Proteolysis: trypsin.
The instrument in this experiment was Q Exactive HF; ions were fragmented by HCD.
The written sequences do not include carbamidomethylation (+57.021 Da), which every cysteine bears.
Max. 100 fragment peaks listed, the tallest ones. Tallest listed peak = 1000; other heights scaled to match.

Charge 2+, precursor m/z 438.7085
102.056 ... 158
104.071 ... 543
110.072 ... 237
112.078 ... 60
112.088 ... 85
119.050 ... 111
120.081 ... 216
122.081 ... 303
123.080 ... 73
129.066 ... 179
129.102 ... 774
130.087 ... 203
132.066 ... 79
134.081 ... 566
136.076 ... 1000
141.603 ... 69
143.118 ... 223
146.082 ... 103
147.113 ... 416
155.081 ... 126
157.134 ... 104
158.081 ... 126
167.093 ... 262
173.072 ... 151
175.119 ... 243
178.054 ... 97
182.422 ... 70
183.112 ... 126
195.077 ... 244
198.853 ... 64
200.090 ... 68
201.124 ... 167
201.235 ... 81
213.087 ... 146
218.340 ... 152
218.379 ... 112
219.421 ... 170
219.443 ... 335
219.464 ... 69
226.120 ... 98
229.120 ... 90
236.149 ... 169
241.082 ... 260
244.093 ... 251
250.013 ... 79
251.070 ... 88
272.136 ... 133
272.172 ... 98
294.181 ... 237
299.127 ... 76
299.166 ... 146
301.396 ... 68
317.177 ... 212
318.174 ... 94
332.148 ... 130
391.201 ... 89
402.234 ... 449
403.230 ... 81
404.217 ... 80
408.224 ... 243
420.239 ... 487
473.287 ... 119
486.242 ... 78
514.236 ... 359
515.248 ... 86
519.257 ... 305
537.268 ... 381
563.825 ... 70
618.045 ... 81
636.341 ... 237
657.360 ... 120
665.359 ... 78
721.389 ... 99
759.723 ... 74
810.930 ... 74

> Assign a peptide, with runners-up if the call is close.
(pyro)-QEVENFK (confident, 99%)

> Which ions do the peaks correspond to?
102.056 (imm(E)); 120.081 (imm(F)); 129.102 (y1-H2O); 130.087 (y1-NH3); 147.113 (y1); 213.087 (a2); 241.082 (b2); 294.181 (y2); 391.201 (y3-NH3); 408.224 (y3); 519.257 (y4-H2O); 537.268 (y4); 636.341 (y5)

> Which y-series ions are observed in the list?
y1, y2, y3, y4 and y5.

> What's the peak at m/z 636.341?
The peak at m/z 636.341 comes from y5, that is, the last 5 residues (VENFK), charge 1+.